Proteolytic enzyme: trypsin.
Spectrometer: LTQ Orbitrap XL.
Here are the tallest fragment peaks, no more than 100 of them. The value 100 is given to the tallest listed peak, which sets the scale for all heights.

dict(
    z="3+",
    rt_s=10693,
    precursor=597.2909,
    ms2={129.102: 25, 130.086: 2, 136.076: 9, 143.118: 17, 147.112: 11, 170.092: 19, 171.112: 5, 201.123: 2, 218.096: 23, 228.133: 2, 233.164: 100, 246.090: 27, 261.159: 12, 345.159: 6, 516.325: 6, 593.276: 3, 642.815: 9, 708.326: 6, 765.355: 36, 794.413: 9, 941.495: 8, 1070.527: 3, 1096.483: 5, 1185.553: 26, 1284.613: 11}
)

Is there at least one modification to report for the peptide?
No, there is none to report.

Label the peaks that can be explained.
147.112	y(1)
516.325	y(4)
794.413	y(6)
1070.527	y(8)
1185.553	y(9)
593.276	y(9)(2+)
1284.613	y(10)
642.815	y(10)(2+)
708.326	y(11)(2+)
765.355	y(12)(2+)
261.159	b(2)
129.102	y(1)-H2O
130.086	y(1)-NH3
233.164	a(2)
218.096	internal NM-CO
228.133	internal IN
246.090	internal NM
345.159	internal NMV
136.076	imm(Y)

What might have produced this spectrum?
{"FINMVDEFYDRNVK": 0.99}

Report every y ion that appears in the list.
y1, y4, y6, y8, y9, y10, y11 and y12.

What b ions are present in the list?
b2.

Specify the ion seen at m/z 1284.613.
It is y(10) at m/z 1284.613: the last 10 residues (VDEFYDRNVK), charge 1+.